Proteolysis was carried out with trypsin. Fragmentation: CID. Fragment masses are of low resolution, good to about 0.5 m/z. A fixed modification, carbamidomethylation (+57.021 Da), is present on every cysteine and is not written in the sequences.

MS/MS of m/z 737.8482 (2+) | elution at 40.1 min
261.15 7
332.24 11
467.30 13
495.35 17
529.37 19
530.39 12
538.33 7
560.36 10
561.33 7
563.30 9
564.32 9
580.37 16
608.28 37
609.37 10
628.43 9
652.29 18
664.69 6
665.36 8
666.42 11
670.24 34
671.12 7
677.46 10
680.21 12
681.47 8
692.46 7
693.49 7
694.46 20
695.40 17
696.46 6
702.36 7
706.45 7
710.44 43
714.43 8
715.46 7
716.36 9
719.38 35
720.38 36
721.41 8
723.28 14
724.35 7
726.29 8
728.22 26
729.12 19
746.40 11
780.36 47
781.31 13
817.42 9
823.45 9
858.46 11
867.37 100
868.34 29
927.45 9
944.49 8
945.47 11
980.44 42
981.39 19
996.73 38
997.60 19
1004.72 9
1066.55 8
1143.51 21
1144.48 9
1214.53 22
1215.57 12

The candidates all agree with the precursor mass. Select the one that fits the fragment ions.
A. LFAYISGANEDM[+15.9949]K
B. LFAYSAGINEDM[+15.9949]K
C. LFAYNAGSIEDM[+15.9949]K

Choose A, LFAYISGANEDM[+15.9949]K. Looking at matched b and y ions, we get 16 for A, 12 for B and 11 for C.

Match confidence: 99%
Peaks accounted for:
538.33	y4
652.29	y5
723.28	y6
780.36	y7
867.37	y8
980.44	y9
1143.51	y10
1214.53	y11
681.47	y12 2+
261.15	b2
332.24	b3
495.35	b4
608.28	b5
823.45	b8
1066.55	b10
677.46	b6-H2O
467.30	a4
580.37	a5
609.37	b5 13C
724.35	y6 13C
781.31	y7 13C
868.34	y8 13C
981.39	y9 13C
1144.48	y10 13C
1215.57	y11 13C